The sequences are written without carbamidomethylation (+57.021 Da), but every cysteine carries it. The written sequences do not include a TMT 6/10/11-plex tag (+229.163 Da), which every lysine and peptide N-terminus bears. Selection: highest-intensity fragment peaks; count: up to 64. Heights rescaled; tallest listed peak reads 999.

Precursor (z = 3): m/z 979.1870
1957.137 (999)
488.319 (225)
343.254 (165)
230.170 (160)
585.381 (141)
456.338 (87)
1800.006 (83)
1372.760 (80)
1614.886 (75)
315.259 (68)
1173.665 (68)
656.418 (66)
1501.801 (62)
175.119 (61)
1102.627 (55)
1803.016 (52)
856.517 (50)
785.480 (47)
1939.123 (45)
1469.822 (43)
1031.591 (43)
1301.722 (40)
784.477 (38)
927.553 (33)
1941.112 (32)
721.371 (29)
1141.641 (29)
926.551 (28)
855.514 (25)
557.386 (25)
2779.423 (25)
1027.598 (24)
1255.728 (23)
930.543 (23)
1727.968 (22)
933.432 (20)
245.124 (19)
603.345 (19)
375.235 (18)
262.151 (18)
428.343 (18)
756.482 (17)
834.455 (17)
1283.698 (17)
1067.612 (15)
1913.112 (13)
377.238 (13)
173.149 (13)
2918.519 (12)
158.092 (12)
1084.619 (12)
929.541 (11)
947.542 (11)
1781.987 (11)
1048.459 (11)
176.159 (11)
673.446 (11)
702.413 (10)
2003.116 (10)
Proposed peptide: FATGDIIQIINKDDSNWWQGR (confidence 0.90)
Mods: only the fixed ones | Precursor mass error: -0.1 ppm | Matched intensity: 10% | Backbone bonds with an ion: 7 of 20 | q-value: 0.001 | Protein match: 55 kDa erythrocyte membrane protein (MPP1, Q00013) | Taxon: Homo sapiens | Neutral mass: 2934.539 Da | Stretches of unproven order: A2-D5, Q8-D13, S15-G20
Annotation: 158.092 is y1-NH3, 175.119 is y1, 230.170 is cleaved tag, 377.238 is b1, 721.371 is b5, 834.455 is b6, 933.432 is y7, 947.542 is b7, 1048.459 is y8, 2003.116 is b14

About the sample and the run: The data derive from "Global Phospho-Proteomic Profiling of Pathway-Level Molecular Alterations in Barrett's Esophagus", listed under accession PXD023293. Sample from Homo sapiens. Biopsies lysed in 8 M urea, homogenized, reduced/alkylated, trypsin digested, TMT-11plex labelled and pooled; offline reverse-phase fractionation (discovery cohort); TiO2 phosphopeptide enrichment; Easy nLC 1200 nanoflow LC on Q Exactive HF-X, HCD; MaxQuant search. Experimental condition: material: esophageal biopsy; multiplexed: Barrett's esophagus, paired adjacent normal and non-Barrett's control biopsies. enzyme=trypsin. Measured on Q Exactive HF-X. Where isotope peaks gave a fragment's charge, it was converted to its singly charged m/z.